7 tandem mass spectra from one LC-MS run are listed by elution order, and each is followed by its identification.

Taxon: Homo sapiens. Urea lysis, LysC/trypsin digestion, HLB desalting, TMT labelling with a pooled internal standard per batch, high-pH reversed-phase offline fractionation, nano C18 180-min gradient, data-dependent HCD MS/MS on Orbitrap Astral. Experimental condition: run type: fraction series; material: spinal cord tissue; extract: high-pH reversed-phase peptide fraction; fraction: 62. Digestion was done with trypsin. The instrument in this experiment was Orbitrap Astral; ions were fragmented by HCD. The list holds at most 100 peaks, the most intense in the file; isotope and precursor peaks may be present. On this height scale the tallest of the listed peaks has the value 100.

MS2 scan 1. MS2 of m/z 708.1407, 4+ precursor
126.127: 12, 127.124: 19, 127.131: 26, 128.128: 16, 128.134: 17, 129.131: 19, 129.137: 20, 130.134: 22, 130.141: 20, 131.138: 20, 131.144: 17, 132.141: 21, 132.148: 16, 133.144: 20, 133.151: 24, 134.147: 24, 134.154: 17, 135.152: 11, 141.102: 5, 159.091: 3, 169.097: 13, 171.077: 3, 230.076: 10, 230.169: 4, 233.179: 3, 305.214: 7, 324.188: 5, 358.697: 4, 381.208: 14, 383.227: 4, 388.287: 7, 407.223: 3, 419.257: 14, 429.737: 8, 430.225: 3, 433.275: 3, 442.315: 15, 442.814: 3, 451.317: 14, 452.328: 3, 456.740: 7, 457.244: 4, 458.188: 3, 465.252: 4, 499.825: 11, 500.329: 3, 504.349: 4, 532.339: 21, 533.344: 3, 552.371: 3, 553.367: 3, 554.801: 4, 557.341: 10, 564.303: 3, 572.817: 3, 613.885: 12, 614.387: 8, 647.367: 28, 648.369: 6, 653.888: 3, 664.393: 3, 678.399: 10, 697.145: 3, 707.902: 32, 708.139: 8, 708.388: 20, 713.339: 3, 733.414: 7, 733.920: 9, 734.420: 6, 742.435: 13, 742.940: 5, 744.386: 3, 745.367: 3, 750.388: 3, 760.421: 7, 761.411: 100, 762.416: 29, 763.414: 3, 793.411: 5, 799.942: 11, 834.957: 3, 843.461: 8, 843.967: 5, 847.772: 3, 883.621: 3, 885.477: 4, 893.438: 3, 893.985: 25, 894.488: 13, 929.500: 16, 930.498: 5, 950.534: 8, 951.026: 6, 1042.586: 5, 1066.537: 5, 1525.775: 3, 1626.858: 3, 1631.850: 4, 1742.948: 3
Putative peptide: [TMTpro]-GGIDNPAITSDQELDDK[TMTpro]K[TMTpro] at M+1 (confidence 0.99)
Mods: a TMTpro tag on the N-terminus, a TMTpro tag on K17 and a TMTpro tag on K18
Protein match: Rho GTPase-activating protein 5 (ARHGAP5, Q13017)
Stretches of unproven order: G1-G2, P6-A7
Explained peaks: 451.317 is y1+, 883.621 is y2+, 442.315 is y2++, 499.825 is y3++, 557.341 is y4++, 613.885 is y5++, 678.399 is y6++, 742.435 is y7++, 799.942 is y8++, 843.461 is y9++, 893.985 is y10++, 950.534 is y11++, 419.257 is b2+, 532.339 is b3+, 647.367 is b4+, 761.411 is b5+, 929.500 is b7+, 1042.586 is b8+, 733.920 is y7-NH3++, 834.957 is y9-NH3++, 885.477 is y10-NH3++, 744.386 is b5-NH3+, 504.349 is a3+, 733.414 is a5+, 141.102 is int(PA-CO), 169.097 is int(PA), 230.076 is int(DN), 383.227 is int(PAIT), 305.214 is intact tag, 126.127 is reporter, 127.124 is reporter, 127.131 is reporter, 128.128 is reporter, 128.134 is reporter, 129.131 is reporter, 129.137 is reporter, 130.134 is reporter, 130.141 is reporter, 131.138 is reporter, 131.144 is reporter, 132.141 is reporter, 132.148 is reporter, 133.144 is reporter, 133.151 is reporter, 134.147 is reporter, 134.154 is reporter, 135.152 is reporter, 442.814 is y2++ isotope, 500.329 is y3++ isotope, 533.344 is b3+ isotope, 614.387 is y5++ isotope, 648.369 is b4+ isotope, 734.420 is y7-NH3++ isotope, 742.940 is y7++ isotope, 762.416 is b5+ isotope, 763.414 is b5+ 2nd isotope, 843.967 is y9++ isotope, 894.488 is y10++ isotope, 930.498 is b7+ isotope

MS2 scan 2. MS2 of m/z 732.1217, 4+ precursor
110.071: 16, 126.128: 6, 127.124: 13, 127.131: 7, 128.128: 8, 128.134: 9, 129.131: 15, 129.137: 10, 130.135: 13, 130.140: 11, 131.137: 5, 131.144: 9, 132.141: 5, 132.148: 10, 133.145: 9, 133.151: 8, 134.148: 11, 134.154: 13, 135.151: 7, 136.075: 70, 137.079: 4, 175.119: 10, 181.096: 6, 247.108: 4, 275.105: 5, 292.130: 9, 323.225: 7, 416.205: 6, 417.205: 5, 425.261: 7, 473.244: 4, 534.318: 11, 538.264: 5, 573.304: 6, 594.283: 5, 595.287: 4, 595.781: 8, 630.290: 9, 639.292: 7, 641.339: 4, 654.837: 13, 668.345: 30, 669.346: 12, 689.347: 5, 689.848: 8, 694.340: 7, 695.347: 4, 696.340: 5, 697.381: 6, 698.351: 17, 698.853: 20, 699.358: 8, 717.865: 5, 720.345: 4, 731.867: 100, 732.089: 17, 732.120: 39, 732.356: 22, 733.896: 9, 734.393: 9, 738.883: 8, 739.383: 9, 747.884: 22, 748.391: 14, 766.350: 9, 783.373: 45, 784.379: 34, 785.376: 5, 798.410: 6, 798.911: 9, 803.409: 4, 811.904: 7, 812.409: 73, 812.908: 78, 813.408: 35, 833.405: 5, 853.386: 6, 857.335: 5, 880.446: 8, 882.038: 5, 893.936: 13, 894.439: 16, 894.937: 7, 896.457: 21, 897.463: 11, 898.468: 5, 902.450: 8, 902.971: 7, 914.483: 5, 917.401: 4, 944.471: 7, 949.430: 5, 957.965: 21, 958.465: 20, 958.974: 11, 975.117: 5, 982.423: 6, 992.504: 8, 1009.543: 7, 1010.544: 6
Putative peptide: [TMTpro]-C[Carbamidomethyl]ERPLQGYSVEYQLLN[Deamidated]GGELHR at M+2 (confidence 0.90)
Mods: a TMTpro tag on the N-terminus, carbamidomethylation on C1 and deamidation on N16
Protein match: Integrin beta-4 (ITGB4, P16144)
Stretches of unproven order: C1-E2, R3-G7, G17-E19, L20-H21
Explained peaks: 175.119 is y1+, 425.261 is y3+, 668.345 is y6+, 783.373 is y7+, 896.457 is y8+, 1009.543 is y9+, 594.283 is b2+, 573.304 is b7++, 654.837 is b8++, 698.351 is b9++, 747.884 is b10++, 812.409 is b11++, 893.936 is b12++, 957.965 is b13++, 766.350 is y7-NH3+, 992.504 is y9-NH3+, 689.347 is b9-H2O++, 738.883 is b10-H2O++, 803.409 is b11-H2O++, 292.130 is int(YQ), 110.071 is Imm-H, 136.075 is Imm-Y, 126.128 is reporter, 127.124 is reporter, 127.131 is reporter, 128.128 is reporter, 128.134 is reporter, 129.131 is reporter, 129.137 is reporter, 130.135 is reporter, 130.140 is reporter, 131.137 is reporter, 131.144 is reporter, 132.141 is reporter, 132.148 is reporter, 133.145 is reporter, 133.151 is reporter, 134.148 is reporter, 134.154 is reporter, 135.151 is reporter, 137.079 is Imm-Y isotope, 595.287 is b2+ isotope, 669.346 is y6+ isotope, 689.848 is b9-H2O++ isotope, 698.853 is b9++ isotope, 699.358 is b9++ 2nd isotope, 739.383 is b10-H2O++ isotope, 748.391 is b10++ isotope, 784.379 is y7+ isotope, 785.376 is y7+ 2nd isotope, 812.908 is b11++ isotope, 813.408 is b11++ 2nd isotope, 894.439 is b12++ isotope, 894.937 is b12++ 2nd isotope, 897.463 is y8+ isotope, 898.468 is y8+ 2nd isotope, 958.465 is b13++ isotope, 958.974 is b13++ 2nd isotope, 1010.544 is y9+ isotope

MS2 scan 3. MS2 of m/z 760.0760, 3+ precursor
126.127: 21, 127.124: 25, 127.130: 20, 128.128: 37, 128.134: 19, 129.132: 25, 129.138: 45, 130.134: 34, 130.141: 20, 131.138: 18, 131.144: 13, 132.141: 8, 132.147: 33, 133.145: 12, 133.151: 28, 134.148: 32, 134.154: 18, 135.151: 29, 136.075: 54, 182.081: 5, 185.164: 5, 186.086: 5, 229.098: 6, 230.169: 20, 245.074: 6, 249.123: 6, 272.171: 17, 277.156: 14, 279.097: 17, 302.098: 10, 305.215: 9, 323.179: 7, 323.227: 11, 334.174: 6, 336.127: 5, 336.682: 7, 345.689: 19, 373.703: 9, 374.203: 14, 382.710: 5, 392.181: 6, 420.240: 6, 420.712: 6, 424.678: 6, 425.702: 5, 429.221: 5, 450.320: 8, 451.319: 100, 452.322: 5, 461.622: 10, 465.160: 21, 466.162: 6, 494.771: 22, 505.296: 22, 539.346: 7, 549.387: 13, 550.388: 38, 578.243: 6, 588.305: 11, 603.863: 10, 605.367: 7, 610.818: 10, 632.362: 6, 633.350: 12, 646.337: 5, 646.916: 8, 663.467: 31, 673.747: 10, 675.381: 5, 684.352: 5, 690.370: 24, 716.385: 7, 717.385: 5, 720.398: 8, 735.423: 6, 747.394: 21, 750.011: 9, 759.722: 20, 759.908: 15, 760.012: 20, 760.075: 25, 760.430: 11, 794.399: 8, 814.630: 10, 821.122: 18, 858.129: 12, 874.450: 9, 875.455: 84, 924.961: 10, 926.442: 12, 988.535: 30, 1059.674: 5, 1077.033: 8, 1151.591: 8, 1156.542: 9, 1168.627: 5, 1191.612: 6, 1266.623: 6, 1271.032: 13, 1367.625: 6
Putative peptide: [TMTpro]-AEQGGQIYDEGYLVK[TMTpro] (confidence 0.99)
Mods: a TMTpro tag on the N-terminus and a TMTpro tag on K15
Protein match: Alanine--tRNA ligase, cytoplasmic (AARS1, P49588)
Stretches of unproven order: A1-E2, E10-Y12
Explained peaks: 451.319 is y1+, 550.388 is y2+, 663.467 is y3+, 505.296 is b2+, 633.350 is b3+, 690.370 is b4+, 747.394 is b5+, 875.455 is b6+, 988.535 is b7+, 1151.591 is b8+, 1266.623 is b9+, 760.075 is prec+++, 302.098 is int(DEG), 334.174 is int(GYL), 392.181 is int(IYD), 465.160 is int(YDEG), 136.075 is Imm-Y, 305.215 is intact tag, 126.127 is reporter, 127.124 is reporter, 127.130 is reporter, 128.128 is reporter, 128.134 is reporter, 129.132 is reporter, 129.138 is reporter, 130.134 is reporter, 130.141 is reporter, 131.138 is reporter, 131.144 is reporter, 132.141 is reporter, 132.147 is reporter, 133.145 is reporter, 133.151 is reporter, 134.148 is reporter, 134.154 is reporter, 135.151 is reporter, 452.322 is y1+ isotope, 466.162 is int(YDEG) isotope

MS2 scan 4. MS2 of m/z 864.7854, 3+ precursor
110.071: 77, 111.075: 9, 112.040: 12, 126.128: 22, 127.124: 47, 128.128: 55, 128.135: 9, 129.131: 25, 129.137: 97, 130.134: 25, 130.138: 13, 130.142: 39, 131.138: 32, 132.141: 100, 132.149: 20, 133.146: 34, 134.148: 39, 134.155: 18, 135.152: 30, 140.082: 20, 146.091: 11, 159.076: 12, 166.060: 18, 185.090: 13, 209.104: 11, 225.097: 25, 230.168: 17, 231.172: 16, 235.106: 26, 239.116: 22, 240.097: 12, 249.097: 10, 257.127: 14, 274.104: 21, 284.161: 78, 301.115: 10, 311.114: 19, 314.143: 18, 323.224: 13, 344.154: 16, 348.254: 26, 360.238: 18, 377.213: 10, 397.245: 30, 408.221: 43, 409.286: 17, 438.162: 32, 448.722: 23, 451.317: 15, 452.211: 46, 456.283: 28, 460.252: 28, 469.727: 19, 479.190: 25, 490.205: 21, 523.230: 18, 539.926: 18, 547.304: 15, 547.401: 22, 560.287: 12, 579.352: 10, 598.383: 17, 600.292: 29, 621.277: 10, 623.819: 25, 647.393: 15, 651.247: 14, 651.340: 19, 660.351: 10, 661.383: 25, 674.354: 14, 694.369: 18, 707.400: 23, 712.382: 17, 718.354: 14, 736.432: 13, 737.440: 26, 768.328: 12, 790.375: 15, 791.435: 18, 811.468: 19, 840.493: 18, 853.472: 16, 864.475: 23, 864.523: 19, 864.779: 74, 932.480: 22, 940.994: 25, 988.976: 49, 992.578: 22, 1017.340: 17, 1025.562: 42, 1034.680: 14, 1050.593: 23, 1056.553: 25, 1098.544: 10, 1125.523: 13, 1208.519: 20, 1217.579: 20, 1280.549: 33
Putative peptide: SPVISIDPPSSTVQQGQDASFK[TMTpro] (confidence 0.90)
Mods: a TMTpro tag on K22
Protein match: Basement membrane-specific heparan sulfate proteoglycan core protein (HSPG2, P98160)
Stretches of unproven order: S1-P2, S5-D7, P8-Q15, G16-S20
Explained peaks: 451.317 is y1+, 598.383 is y2+, 1056.553 is y7+, 1098.544 is y18++, 185.090 is b2+, 284.161 is b3+, 397.245 is b4+, 712.382 is b7+, 853.472 is y5-H2O+, 579.352 is b6-H2O+, 694.369 is b7-H2O+, 864.779 is prec+++, 126.128 is reporter, 127.124 is reporter, 128.128 is reporter, 128.135 is reporter, 129.131 is reporter, 129.137 is reporter, 130.134 is reporter, 130.138 is reporter, 130.142 is reporter, 131.138 is reporter, 132.141 is reporter, 132.149 is reporter, 133.146 is reporter, 134.148 is reporter, 134.155 is reporter, 135.152 is reporter

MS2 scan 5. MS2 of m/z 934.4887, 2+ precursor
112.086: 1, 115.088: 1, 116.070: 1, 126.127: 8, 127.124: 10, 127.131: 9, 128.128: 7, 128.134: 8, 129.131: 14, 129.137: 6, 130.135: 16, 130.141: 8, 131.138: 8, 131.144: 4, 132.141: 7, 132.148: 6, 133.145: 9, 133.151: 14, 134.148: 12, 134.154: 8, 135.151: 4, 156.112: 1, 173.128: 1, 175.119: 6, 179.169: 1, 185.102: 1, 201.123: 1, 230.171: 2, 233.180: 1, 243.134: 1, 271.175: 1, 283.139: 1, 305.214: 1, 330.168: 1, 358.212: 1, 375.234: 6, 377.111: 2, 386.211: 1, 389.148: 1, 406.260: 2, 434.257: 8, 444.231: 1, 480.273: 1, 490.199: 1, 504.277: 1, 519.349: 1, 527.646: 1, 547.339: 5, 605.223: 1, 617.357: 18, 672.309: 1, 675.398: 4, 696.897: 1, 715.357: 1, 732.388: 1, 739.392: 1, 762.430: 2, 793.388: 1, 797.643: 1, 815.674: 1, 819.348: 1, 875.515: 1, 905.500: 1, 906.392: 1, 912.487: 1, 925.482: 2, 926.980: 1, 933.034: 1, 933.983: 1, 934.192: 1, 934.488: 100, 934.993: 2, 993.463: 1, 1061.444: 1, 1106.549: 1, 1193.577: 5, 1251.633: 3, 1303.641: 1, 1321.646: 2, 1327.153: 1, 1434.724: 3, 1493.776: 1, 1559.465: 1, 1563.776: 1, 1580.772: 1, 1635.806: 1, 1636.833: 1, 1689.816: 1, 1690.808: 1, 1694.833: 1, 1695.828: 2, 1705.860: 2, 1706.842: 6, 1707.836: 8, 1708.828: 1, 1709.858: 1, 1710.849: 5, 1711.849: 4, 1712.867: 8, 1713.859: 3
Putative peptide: [TMTpro]-Q[Deamidated]LQSLTC[Carbamidomethyl]DLESLR (confidence 0.99)
Mods: a TMTpro tag on the N-terminus, deamidation on Q1 and carbamidomethylation on C7
Protein match: Glial fibrillary acidic protein (GFAP, P14136)
Stretches of unproven order: T6-C7
Explained peaks: 175.119 is y1+, 375.234 is y3+, 504.277 is y4+, 617.357 is y5+, 732.388 is y6+, 993.463 is y8+, 1106.549 is y9+, 1193.577 is y10+, 1321.646 is y11+, 1434.724 is y12+, 434.257 is b1+, 547.339 is b2+, 675.398 is b3+, 762.430 is b4+, 875.515 is b5+, 1580.772 is b11+, 271.175 is y2-NH3+, 358.212 is y3-NH3+, 715.357 is y6-NH3+, 1303.641 is y11-H2O+, 406.260 is a1+, 519.349 is a2+, 925.482 is prec-H2O++, 934.488 is prec++, 173.128 is int(SL-CO), 201.123 is int(SL), 243.134 is int(LE), 330.168 is int(LES), 377.111 is int(TC[Carbamidomethyl]D), 389.148 is int(C[Carbamidomethyl]DL), 490.199 is int(LTC[Carbamidomethyl]D), 112.086 is Imm-R-NH3, 305.214 is intact tag, 126.127 is reporter, 127.124 is reporter, 127.131 is reporter, 128.128 is reporter, 128.134 is reporter, 129.131 is reporter, 129.137 is reporter, 130.135 is reporter, 130.141 is reporter, 131.138 is reporter, 131.144 is reporter, 132.141 is reporter, 132.148 is reporter, 133.145 is reporter, 133.151 is reporter, 134.148 is reporter, 134.154 is reporter, 135.151 is reporter, 934.993 is prec++ isotope

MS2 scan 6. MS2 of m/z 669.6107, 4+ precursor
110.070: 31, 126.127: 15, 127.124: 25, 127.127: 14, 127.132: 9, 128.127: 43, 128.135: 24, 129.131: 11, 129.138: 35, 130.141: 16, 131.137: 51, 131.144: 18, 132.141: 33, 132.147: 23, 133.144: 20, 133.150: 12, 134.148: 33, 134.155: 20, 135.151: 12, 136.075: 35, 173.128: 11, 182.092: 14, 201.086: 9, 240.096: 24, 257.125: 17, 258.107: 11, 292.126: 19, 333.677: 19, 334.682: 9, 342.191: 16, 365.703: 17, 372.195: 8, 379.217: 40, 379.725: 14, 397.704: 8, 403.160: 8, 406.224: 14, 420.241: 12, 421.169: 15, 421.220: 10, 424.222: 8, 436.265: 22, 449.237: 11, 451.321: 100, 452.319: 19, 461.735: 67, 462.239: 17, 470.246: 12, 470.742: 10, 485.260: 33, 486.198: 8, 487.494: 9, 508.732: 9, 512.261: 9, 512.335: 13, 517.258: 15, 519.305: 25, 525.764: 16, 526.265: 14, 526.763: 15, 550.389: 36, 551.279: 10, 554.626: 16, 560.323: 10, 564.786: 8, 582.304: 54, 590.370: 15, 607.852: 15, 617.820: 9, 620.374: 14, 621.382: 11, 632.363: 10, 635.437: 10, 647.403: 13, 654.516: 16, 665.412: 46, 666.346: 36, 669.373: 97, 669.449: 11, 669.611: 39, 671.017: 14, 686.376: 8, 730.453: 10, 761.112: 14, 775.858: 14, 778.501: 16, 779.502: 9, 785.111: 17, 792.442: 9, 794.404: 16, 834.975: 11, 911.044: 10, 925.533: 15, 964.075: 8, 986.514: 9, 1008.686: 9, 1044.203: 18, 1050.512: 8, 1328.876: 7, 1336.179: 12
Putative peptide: [TMTpro]-DVM[Oxidation]QQQLAEYQELLDVK[TMTpro] at M+1 (confidence 0.99)
Mods: a TMTpro tag on the N-terminus, oxidation on M3 and a TMTpro tag on K17
Protein match: Lamin-B2 (LMNB2, Q03252)
Stretches of unproven order: L7-L13
Explained peaks: 451.321 is y1+, 550.389 is y2+, 665.412 is y3+, 778.501 is y4+, 420.241 is b1+, 519.305 is b2+, 666.346 is b3+, 794.404 is b4+, 1050.512 is b6+, 647.403 is y3-H2O+, 403.160 is int(EYQ-H2O), 421.169 is int(EYQ), 136.075 is Imm-Y, 126.127 is reporter, 127.124 is reporter, 127.127 is reporter, 127.132 is reporter, 128.127 is reporter, 128.135 is reporter, 129.131 is reporter, 129.138 is reporter, 130.141 is reporter, 131.137 is reporter, 131.144 is reporter, 132.141 is reporter, 132.147 is reporter, 133.144 is reporter, 133.150 is reporter, 134.148 is reporter, 134.155 is reporter, 135.151 is reporter, 779.502 is y4+ isotope

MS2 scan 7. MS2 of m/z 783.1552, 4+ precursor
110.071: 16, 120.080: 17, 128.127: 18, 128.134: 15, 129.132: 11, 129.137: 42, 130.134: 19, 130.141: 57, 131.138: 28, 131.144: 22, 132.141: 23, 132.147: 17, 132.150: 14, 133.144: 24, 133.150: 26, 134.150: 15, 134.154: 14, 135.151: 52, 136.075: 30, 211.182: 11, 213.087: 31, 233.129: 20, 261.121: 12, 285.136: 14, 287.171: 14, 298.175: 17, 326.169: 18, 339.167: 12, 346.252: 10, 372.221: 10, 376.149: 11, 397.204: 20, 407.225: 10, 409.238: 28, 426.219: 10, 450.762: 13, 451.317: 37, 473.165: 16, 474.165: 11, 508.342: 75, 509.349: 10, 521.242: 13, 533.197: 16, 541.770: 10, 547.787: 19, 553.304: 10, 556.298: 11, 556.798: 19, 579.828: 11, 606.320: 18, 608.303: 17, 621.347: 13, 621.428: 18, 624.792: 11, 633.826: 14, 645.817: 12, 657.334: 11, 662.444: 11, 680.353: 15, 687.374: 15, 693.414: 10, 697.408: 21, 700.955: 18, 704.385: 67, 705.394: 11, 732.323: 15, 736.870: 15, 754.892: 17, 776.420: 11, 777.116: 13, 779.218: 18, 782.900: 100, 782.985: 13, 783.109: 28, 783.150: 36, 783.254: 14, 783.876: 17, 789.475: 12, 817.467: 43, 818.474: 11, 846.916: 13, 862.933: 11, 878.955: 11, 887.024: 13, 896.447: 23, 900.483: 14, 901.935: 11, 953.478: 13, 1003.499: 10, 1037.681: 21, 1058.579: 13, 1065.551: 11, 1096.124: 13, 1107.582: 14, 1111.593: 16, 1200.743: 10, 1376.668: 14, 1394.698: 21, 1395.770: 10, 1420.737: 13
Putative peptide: [TMTpro]-NIGDINQDGYPDIAVGAPYDDLGK[TMTpro] at M+1 (confidence 0.90)
Mods: a TMTpro tag on the N-terminus and a TMTpro tag on K24
Protein match: Integrin alpha-6 (ITGA6, P23229)
Stretches of unproven order: N1-D4, N6-Y10, P11-A17, P18-D21
Explained peaks: 451.317 is y1+, 508.342 is y2+, 621.428 is y3+, 1111.593 is y7+, 556.298 is y7++, 704.385 is b4+, 817.467 is b5+, 1394.698 is b10+, 547.787 is y7-NH3++, 687.374 is b4-NH3+, 1376.668 is b10-H2O+, 789.475 is a5+, 782.900 is prec++++, 326.169 is int(PDI), 376.149 is int(YPD), 397.204 is int(PDIA), 136.075 is Imm-Y, 128.127 is reporter, 128.134 is reporter, 129.132 is reporter, 129.137 is reporter, 130.134 is reporter, 130.141 is reporter, 131.138 is reporter, 131.144 is reporter, 132.141 is reporter, 132.147 is reporter, 132.150 is reporter, 133.144 is reporter, 133.150 is reporter, 134.150 is reporter, 134.154 is reporter, 135.151 is reporter, 509.349 is y2+ isotope, 556.798 is y7++ isotope, 705.394 is b4+ isotope, 783.150 is prec++++ isotope, 818.474 is b5+ isotope